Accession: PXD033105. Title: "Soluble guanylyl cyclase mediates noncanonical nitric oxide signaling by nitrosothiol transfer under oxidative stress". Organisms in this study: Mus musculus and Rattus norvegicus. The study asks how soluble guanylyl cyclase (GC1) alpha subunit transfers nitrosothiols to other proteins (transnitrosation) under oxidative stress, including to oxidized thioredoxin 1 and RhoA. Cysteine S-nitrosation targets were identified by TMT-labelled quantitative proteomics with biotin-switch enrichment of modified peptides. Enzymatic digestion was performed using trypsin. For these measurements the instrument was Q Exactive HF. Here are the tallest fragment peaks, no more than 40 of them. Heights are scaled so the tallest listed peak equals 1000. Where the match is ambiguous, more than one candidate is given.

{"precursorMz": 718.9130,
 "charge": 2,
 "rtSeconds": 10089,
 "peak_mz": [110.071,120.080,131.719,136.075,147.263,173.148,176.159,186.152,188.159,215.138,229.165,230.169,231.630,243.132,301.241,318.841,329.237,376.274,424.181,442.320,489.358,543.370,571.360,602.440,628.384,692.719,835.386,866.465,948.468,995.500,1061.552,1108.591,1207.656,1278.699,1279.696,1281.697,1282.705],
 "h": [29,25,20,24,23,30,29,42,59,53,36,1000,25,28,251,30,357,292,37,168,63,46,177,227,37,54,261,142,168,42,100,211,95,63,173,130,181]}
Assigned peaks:
y1 +K[TMT6plex]	376.274
y2 +I	489.358
y3 +I	602.440
y5 +C[Methylthio]D	866.465
y6 +E	995.500
y7 +L	1108.591
b1 +[TMT6plex]-V	329.237
b2 +L	442.320
b3 +E	571.360
b5 +C[Methylthio]D	835.386
b6 +I	948.468
b7 +I	1061.552
a1	301.241
a3	543.370
int(LE-CO)	215.138
int(LE)	243.132
whole tag	230.169
Top hit: [TMT6plex]-VLEC[Methylthio]DIIK[TMT6plex] - 0.99
Mods: a TMT 6/10/11-plex tag on the N-terminus, methylthio (MMTS) blocking on C4 and a TMT 6/10/11-plex tag on K8 | Formula: C58[13C]8H115N11[15N]2O17S2 | Theoretical neutral mass: 1435.8184 Da | Error: -4.9 ppm | Matched intensity: 76% | Bonds covered: 6 of 7 | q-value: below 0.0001 | Observed mass: 1435.811 Da